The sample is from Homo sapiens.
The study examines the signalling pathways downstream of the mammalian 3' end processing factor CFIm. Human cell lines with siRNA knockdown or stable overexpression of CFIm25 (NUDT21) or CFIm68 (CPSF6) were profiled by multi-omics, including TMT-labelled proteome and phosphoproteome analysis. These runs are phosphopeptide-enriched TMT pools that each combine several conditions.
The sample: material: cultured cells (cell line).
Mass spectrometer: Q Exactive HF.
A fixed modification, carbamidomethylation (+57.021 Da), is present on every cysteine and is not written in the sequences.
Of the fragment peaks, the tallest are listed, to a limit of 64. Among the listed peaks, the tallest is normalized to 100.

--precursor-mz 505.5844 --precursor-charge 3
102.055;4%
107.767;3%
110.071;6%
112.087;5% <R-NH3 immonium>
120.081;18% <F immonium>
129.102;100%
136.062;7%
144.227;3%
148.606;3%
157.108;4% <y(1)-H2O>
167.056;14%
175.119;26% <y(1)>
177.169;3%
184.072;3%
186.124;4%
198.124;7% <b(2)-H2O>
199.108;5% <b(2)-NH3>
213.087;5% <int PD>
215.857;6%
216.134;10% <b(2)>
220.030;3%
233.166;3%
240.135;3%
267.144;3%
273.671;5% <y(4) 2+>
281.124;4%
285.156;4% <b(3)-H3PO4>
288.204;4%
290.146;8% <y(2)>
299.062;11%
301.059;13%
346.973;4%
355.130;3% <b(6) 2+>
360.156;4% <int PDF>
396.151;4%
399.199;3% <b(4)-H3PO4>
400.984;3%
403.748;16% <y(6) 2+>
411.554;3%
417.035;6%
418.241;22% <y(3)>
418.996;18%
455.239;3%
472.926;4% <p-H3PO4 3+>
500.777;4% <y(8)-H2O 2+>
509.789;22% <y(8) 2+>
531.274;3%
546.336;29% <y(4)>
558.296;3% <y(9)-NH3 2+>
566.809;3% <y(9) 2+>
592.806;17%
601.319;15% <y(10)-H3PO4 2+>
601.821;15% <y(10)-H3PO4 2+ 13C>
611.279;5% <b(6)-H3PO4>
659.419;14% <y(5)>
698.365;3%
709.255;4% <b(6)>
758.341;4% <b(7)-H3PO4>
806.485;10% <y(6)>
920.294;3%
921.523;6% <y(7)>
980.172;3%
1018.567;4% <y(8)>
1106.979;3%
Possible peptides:
- SKS[+79.9663]NPDFLKKDR 0.95
Mods: phosphorylation on S3; Molecular formula: C62H104N19O23P; Error: +1.6 ppm; Intensity explained: 51%; Cleavages seen: 10 of 11; Protein match: Myosin phosphatase Rho-interacting protein (MPRIP, Q6WCQ1); Neutral mass: 1513.731 Da